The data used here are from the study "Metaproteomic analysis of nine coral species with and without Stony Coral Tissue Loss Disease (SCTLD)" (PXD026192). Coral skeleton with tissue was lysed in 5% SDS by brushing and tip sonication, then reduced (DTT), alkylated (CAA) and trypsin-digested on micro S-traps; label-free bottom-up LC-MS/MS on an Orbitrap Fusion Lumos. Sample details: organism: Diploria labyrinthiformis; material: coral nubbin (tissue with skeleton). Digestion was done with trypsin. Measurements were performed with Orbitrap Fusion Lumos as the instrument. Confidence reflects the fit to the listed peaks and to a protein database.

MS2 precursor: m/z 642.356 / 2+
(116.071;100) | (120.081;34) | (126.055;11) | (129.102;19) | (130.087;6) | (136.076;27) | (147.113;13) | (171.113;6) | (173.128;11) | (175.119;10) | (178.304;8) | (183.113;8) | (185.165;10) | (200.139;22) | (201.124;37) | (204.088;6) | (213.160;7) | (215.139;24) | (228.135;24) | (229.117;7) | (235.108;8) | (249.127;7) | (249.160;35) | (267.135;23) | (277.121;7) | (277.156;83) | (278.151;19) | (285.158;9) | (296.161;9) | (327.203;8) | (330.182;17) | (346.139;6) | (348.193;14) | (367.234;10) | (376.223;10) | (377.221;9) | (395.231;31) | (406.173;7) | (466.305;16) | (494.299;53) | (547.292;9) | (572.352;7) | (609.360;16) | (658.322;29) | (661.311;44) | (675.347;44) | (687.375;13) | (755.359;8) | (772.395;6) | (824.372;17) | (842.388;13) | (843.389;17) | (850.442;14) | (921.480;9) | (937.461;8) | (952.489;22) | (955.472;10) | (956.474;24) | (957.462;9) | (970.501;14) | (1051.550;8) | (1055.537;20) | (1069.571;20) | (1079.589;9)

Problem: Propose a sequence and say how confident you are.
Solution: VGINYQPPTVVP
ID confidence: high
Other contenders: none

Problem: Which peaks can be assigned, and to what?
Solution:
116.071  y1
129.102  a2
136.076  immonium Y
215.139  y2
278.151  int. PPT-H2O
285.158  int. GIN
296.161  int. PPT
395.231  int. PPTV
406.173  int. NYQ
494.299  y5-H2O
547.292  b5
609.360  y6
658.322  b6-NH3
675.347  b6
772.395  b7
952.489  b9-H2O
970.501  b9
1051.550  b10-H2O
1069.571  b10

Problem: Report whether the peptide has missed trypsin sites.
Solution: None.

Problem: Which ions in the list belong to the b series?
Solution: b5, b6, b7, b9 and b10.